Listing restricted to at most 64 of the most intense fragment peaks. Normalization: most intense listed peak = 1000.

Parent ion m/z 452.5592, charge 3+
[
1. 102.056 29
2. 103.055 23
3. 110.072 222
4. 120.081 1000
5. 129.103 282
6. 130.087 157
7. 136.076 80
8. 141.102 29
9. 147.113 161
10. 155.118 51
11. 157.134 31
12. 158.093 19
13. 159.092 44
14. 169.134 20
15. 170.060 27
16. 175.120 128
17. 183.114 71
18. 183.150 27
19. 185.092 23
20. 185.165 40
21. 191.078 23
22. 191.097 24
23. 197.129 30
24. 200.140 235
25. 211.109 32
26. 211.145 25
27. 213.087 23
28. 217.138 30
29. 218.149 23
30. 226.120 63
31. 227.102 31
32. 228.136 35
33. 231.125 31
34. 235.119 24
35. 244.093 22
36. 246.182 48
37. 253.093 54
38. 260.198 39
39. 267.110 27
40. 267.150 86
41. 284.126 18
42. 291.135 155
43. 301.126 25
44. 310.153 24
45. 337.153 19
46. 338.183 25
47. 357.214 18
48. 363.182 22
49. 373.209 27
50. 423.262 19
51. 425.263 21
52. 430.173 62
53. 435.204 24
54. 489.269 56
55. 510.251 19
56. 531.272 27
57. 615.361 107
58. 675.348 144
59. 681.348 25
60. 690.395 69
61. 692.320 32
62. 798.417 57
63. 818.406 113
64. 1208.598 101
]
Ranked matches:
* FFDKHEEYLK, probability 99%
PTMs: none | Chemical formula: C65H90N14O18 | Monoisotopic mass: 1354.6558 Da | Precursor mass error: +0.0 ppm | Explained intensity: 52% | Species: Streptomyces rimosus | Specificity: one end was not made by the enzyme
Peak identities: 147.113 is y1, 260.198 is y2, 423.262 is y3, 681.348 is y5, 818.406 is y6, 531.272 is y8^2+, 1208.598 is y9, 129.103 is y1-H2O, 130.087 is y1-NH3, 267.150 is a2, 267.110 is HE internal, 102.056 is immonium E, 110.072 is immonium H, 120.081 is immonium F, 136.076 is immonium Y

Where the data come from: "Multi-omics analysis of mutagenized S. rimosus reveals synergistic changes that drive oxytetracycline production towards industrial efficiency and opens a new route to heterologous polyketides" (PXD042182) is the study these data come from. The sample was prepared from Streptomyces rimosus subsp. rimosus. Experimental condition: material: cells. Protein digestion was performed with trypsin. The data come from Q Exactive HF. Where isotope peaks gave a fragment's charge, it was converted to its singly charged m/z.